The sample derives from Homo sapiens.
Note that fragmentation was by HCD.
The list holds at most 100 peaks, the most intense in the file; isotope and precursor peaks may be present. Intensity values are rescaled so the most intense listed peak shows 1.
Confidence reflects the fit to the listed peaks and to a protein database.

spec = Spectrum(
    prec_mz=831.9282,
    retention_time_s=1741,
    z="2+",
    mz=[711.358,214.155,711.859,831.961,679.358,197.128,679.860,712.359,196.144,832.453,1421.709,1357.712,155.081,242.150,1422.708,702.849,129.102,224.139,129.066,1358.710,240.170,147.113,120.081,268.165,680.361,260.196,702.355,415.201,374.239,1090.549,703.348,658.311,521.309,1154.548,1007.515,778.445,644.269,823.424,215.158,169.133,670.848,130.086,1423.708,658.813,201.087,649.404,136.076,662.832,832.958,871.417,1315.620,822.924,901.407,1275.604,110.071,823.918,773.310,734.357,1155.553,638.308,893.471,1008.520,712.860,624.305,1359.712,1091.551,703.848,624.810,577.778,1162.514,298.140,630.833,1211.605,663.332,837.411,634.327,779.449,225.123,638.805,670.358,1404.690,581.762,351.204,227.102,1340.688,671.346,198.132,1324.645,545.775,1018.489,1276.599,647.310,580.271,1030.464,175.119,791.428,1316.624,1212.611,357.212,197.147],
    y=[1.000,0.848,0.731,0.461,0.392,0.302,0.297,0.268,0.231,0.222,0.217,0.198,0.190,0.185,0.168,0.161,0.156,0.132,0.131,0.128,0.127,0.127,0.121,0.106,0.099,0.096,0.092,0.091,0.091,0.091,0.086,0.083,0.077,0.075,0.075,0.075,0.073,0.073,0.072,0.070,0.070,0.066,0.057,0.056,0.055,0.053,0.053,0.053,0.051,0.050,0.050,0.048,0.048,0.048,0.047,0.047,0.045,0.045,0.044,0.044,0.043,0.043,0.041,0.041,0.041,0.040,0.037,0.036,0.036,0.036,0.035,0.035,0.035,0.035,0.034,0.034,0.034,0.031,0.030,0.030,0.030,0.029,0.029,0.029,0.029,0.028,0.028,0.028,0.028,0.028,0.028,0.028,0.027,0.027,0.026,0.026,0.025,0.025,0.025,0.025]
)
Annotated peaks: 147.11 y1, 260.20 y2, 374.24 y3, 521.31 y4, 649.40 y5, 778.45 y6, 893.47 y7, 1007.52 y8, 1154.55 y9, 577.78 y9++, 634.33 y10++, 1324.65 y11, 662.83 y11++, 1421.71 y12, 711.36 y12++, 242.15 b2, 129.10 y1-H2O, 130.09 y1-NH3, 357.21 y3-NH3, 1090.55 y9-CH4SO, 630.83 y11-CH4SO++, 1357.71 y12-CH4SO, 1404.69 y12-NH3, 679.36 y12-CH4SO++, 702.36 y12-H2O++, 702.85 y12-NH3++, 224.14 b2-H2O, 225.12 b2-NH3, 214.16 a2, 822.92 p-H2O++, 155.08 internal PG, 268.17 internal IPG, 415.20 internal PGIM[+15.9949], 644.27 internal PGIM[+15.9949]ND, 120.08 Imm-F, 215.16 a2 iso1, 663.33 y11++ iso1, 679.86 y12-CH4SO++ iso1, 680.36 y12-CH4SO++ iso2, 703.35 y12-NH3++ iso1, 703.85 y12-NH3++ iso2, 711.86 y12++ iso1, 712.36 y12++ iso2, 712.86 y12++ iso3, 779.45 y6 iso1, 823.42 p-H2O++ iso1, 823.92 p-H2O++ iso2, 1008.52 y8 iso1, 1091.55 y9-CH4SO iso1, 1155.55 y9 iso1, 1358.71 y12-CH4SO iso1, 1359.71 y12-CH4SO iso2, 1422.71 y12 iso1, 1423.71 y12 iso2
Suggested sequence: QIPGIM[+15.9949]NDEKFNLK
Match confidence: 0.99
Monoisotopic mass: 1661.8447 Da
Explained intensity: 71%
Bond coverage: 12 of 13
Protein: Hepatitis A virus cellular receptor 2 (HAVCR2, Q8TDQ0)
Precursor neutral mass: 1661.842 Da
Order not shown by the fragments: Q1-I2